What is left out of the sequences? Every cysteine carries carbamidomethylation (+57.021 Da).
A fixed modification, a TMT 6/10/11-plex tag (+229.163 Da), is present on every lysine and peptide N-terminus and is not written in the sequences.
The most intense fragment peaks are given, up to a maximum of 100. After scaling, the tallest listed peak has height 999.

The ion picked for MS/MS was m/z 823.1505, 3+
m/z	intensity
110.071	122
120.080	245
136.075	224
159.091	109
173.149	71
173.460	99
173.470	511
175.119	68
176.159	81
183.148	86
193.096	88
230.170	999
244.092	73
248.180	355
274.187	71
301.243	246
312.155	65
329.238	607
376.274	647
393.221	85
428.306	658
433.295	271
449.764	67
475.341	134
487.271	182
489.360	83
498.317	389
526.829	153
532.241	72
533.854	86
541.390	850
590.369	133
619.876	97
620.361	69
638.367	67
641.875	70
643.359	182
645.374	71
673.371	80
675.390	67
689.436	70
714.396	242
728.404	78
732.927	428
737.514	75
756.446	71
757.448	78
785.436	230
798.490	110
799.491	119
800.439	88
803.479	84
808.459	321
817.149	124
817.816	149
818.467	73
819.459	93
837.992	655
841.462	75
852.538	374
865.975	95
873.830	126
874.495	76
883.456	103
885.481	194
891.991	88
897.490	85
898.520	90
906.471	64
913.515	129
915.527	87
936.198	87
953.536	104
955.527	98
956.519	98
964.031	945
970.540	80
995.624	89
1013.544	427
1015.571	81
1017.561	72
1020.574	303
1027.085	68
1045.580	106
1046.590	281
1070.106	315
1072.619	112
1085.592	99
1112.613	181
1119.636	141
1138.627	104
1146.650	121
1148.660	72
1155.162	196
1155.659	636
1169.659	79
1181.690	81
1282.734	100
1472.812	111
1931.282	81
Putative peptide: no peptide assigned

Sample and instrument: The specimen is from Thermochaetoides thermophila. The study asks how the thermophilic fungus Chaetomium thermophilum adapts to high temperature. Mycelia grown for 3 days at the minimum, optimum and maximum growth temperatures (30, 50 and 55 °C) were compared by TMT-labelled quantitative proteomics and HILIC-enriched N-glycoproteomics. Sample details: strain: CGMCC 3.17990; material: mycelium; medium: CCM medium; time: 3 days growth; temperature: 30, 50 and 55 °C mixed in one TMT set; fraction: 12. Protease used: trypsin. Instrument used: Q Exactive Plus. Fragmentation used: HCD.